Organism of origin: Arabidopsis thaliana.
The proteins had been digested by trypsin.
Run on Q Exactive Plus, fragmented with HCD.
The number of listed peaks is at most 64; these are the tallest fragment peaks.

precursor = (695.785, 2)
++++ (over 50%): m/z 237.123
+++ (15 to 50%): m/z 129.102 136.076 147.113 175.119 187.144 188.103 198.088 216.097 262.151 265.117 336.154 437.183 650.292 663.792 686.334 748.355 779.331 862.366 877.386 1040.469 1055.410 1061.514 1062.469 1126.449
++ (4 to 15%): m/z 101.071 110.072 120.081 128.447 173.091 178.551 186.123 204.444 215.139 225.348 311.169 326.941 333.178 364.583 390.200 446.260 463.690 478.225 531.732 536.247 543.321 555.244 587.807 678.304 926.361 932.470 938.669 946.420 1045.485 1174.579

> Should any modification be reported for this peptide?
Yes, the peptide has oxidation on M5 and oxidation on M9.

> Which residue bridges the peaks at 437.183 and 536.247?
It works out to 99.064, which fits valine (V) (residue mass 99.068).

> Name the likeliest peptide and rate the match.
TYAEM[Oxidation]ENVM[Oxidation]DR (prob. 0.99)

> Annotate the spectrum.
a(2) = 237.123 | b(2) = 265.117 | y(9) = 1126.449 | imm. Y = 136.076 | b(3) = 336.154 | y(1) = 175.119 | y(8) = 1055.410 | y(6) = 779.331 | y(3) = 437.183 | y(7)-CH4SO = 862.366 | y(5) = 650.292 | y(7)++ = 463.690 | y(4) = 536.247 | y(7) = 926.361

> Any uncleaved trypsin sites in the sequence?
No missed sites.